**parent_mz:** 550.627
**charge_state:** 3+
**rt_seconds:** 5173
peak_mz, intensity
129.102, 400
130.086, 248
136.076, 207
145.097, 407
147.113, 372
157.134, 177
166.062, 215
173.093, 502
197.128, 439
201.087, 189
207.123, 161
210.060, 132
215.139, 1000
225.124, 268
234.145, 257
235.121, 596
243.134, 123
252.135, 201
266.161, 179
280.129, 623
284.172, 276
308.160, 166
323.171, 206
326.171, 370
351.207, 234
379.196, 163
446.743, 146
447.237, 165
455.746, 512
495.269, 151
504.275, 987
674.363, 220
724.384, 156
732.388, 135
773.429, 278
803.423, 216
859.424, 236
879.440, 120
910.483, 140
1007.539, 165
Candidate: ELTAIDPHVNIYHK [99%]
Formula: C75H116N20O22; Backbone bonds with an ion: 8 of 13; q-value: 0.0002; Protein: Transthyretin-like family protein (ttr-18, Q17473); Organism: Caenorhabditis elegans; Residues whose order the peaks leave open: E1-L2, T3-D6, N10-I11
Fragment ions:
| m/z | ion |
|---|---|
| 147.113 | y1 |
| 284.172 | y2 |
| 447.237 | y3 |
| 674.363 | y5 |
| 773.429 | y6 |
| 910.483 | y7 |
| 455.746 | y7^2+ |
| 1007.539 | y8 |
| 504.275 | y8^2+ |
| 243.134 | b2 |
| 129.102 | y1-18 |
| 130.086 | y1-17 |
| 266.161 | y2-18 |
| 225.124 | b2-18 |
| 326.171 | b3-18 |
| 859.424 | b8-18 |
| 215.139 | a2 |
| 145.097 | internal TA-28 |
| 173.093 | internal TA |
| 207.123 | internal PH-28 |
| 235.121 | internal PH |
| 136.076 | immonium Y |

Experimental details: The study covers Caenorhabditis elegans and Homo sapiens. For digestion, trypsin was used. Run on Q Exactive HF, fragmented with HCD.